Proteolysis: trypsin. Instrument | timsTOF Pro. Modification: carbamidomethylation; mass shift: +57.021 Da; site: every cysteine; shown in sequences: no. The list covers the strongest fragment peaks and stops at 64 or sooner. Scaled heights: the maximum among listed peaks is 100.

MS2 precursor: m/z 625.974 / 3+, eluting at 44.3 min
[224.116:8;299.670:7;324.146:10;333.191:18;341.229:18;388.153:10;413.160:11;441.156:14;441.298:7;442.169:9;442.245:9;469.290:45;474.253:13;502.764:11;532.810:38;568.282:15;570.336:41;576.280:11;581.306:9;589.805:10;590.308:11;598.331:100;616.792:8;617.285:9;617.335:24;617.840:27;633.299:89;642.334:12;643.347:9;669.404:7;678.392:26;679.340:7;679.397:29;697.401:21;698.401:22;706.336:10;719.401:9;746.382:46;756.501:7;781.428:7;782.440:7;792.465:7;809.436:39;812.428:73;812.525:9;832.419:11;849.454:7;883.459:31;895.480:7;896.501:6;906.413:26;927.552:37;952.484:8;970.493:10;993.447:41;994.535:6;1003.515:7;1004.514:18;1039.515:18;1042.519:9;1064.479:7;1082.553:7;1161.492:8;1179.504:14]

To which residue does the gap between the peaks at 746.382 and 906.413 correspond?
Observed 160.031, residue mass 160.031, matched to cysteine (C) with carbamidomethylation.

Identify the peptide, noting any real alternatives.
#1 RIAQEVDASCLGNEWK (firm)

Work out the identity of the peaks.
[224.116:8 ?;299.670:7 b5^2+;324.146:10 ?;333.191:18 y2;341.229:18 b3;388.153:10 ?;413.160:11 ?;441.156:14 ?;441.298:7 ?;442.169:9 ?;442.245:9 ?;469.290:45 b4;474.253:13 ?;502.764:11 ?;532.810:38 ?;568.282:15 ?;570.336:41 a5;576.280:11 y4;581.306:9 b5-NH3;589.805:10 ?;590.308:11 ?;598.331:100 b5;616.792:8 ?;617.285:9 ?;617.335:24 ?;617.840:27 ?;633.299:89 y5;642.334:12 ?;643.347:9 ?;669.404:7 a6;678.392:26 ?;679.340:7 ?;679.397:29 b6-H2O;697.401:21 b6;698.401:22 ?;706.336:10 ?;719.401:9 ?;746.382:46 y6;756.501:7 ?;781.428:7 ?;782.440:7 ?;792.465:7 ?;809.436:39 ?;812.428:73 b7;812.525:9 ?;832.419:11 ?;849.454:7 ?;883.459:31 b8;895.480:7 ?;896.501:6 ?;906.413:26 y7;927.552:37 ?;952.484:8 b9-H2O;970.493:10 b9;993.447:41 y8;994.535:6 ?;1003.515:7 ?;1004.514:18 ?;1039.515:18 ?;1042.519:9 ?;1064.479:7 y9;1082.553:7 ?;1161.492:8 y10-H2O;1179.504:14 y10]

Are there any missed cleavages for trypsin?
1, namely after R1.